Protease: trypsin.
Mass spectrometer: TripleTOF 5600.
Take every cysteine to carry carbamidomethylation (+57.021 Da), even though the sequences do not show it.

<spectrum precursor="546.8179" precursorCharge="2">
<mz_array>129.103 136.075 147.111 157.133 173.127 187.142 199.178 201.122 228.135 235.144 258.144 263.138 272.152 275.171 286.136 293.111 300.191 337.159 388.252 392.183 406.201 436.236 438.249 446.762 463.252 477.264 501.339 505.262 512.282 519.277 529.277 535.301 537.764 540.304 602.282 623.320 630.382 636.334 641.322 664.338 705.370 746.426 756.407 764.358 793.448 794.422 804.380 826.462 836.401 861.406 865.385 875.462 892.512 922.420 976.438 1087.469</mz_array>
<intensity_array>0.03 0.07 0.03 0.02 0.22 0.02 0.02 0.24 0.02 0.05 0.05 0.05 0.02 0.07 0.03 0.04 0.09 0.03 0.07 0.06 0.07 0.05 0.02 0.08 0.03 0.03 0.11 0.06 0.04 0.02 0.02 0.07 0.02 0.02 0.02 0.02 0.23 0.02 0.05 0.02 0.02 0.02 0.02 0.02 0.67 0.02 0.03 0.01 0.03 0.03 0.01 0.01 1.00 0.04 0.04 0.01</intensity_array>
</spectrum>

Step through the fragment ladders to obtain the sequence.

The precursor has m/z 546.8179 and charge 2+, which gives a neutral mass of 1091.621 Da.

Beginning at water plus a proton (19.018), read the y ions from the C-terminus:
y1 147.111: +128.093 = K
y2 275.171: +128.060 = Q
y3 388.252: +113.081 = L/I
y4 501.339: +113.087 = L/I
y5 630.382: +129.043 = E
y6 793.448: +163.066 = Y
y7 892.512: +99.064 = V
What remains between the final y ion and the whole peptide (MH+)? 200.12 = a gap (could be L/I + S, or T + V, in either order)

b series, reading in from the N-terminus, initial value a proton (1.007):
b2 201.122: +200.115 = a gap (could be L/I + S, or T + V, in either order)
b3 300.191: +99.069 = V
b4 463.252: +163.061 = Y
b6 705.370: +242.118 = a gap (could be E + L/I, or K + N, or N + Q, in either order)
MH+ less water exceeds the last b ion by 369.25, corresponding to an unread stretch

Sequence with mass gaps: {200.115}VYELLQK. Mass does not tell L from I, so L stands for either.

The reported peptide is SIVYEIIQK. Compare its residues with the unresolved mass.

The gap of 200.115 is SI, calculated 200.116.
The peptide's calculated mass is 1091.623 Da.

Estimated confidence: 99%
Peak labels: {"129.103": "y1-H2O", "136.075": "Y immonium", "147.111": "y1", "173.127": "a2", "201.122": "b2", "235.144": "int. VY-CO", "258.144": "y2-NH3", "263.138": "int. VY", "275.171": "y2", "293.111": "int. YE", "300.191": "b3", "388.252": "y3", "392.183": "int. VYE", "438.249": "y7-NH3^2+", "446.762": "y7^2+", "463.252": "b4", "501.339": "y4", "505.262": "int. IVYE", "519.277": "int. YEII", "630.382": "y5", "705.370": "b6", "793.448": "y6", "892.512": "y7"}